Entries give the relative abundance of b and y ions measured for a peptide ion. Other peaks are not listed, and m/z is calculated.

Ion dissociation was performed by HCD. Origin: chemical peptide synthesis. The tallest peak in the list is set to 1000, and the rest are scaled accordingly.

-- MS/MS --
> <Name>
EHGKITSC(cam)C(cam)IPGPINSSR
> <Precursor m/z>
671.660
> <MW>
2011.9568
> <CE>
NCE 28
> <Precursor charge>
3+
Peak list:
175.119;10(y1)  267.109;40(b2)  337.185;50(y6^2)  365.696;10(y7^2)  414.222;450(y8^2)  463.226;20(y4)  470.764;20(y9^2)  537.229;190(b9^2)
565.309;10(b5)  593.771;120(b10^2)  666.357;10(b6)  673.363;60(y6)  730.384;70(y7)  827.437;1000(y8)  873.935;30(y16^2)  940.521;20(y9)
1073.450;40(b9)  1186.534;70(b10)

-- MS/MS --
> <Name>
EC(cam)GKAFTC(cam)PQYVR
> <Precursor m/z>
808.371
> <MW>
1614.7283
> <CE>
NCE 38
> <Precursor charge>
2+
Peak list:
175.119;330(y1)  274.187;70(y2)  290.081;150(b2)  347.102;40(b3)  437.251;70(y3)  475.197;40(b4)  546.234;110(b5)  565.309;30(y4)
635.324;30(y10^2)  662.362;450(y5)  693.302;30(b6)  822.393;380(y6)  923.440;600(y7)  1070.509;820(y8)  1141.546;1000(y9)  1269.641;70(y10)
1326.662;180(y11)

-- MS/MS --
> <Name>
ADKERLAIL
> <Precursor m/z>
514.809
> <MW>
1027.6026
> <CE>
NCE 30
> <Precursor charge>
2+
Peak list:
132.102;277(y1)  187.071;181(b2)  245.186;313(y2)  300.659;24(b5^2)  315.166;24(b3)  357.201;145(b6^2)  392.719;723(b7^2)  421.777;578(y7^2)
444.209;48(b4)  449.261;1000(b8^2)  479.290;265(y8^2)  585.408;108(y5)  600.310;72(b5)  713.394;193(b6)  714.451;349(y6)  784.431;759(b7)
842.546;169(y7)  897.515;325(b8)  957.573;36(y8)